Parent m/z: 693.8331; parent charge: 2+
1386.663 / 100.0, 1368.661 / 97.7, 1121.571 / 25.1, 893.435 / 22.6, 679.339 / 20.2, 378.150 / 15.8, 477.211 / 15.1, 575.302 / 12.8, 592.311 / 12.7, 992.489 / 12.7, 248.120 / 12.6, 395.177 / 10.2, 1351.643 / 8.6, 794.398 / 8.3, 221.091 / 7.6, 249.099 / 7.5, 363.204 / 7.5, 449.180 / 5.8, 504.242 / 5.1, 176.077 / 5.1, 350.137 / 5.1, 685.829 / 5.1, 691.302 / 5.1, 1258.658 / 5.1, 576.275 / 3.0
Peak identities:
- b2-NH3, 249.099
- y3, 363.204
- b4-NH3, 477.211
- y5-NH3, 504.242
- b5-H2O, 575.302
- b5-NH3, 576.275
- y6, 592.311
- y7, 679.339
- b6-NH3, 691.302
- y9, 893.435
- y10, 992.489
- precursor, 1386.663
Rank 1: QHEVVDSAGTSTR
Estimated confidence: probable, 90%
Alternative assignments: n/a
Modified residues: none
Chemical formula: C55H91N19O23
Calculated monoisotopic mass: 1385.6535 Da
Precursor error: -1.3 ppm
Bonds covered: 5 of 12
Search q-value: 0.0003
Protein match: Solute carrier family 23 member 1 (Slc23a1, Q9Z2J0)
Organism: Mus musculus
Precursor neutral mass: 1385.652 Da
Residues the ladder does not order: Q1-E3, V5-D6, A8-T10, S11-R13

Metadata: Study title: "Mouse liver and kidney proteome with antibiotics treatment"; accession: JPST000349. Biological source: Mus musculus. The sample: material: kidney. The protein sample was treated with trypsin for digestion. The instrument was TripleTOF 5600.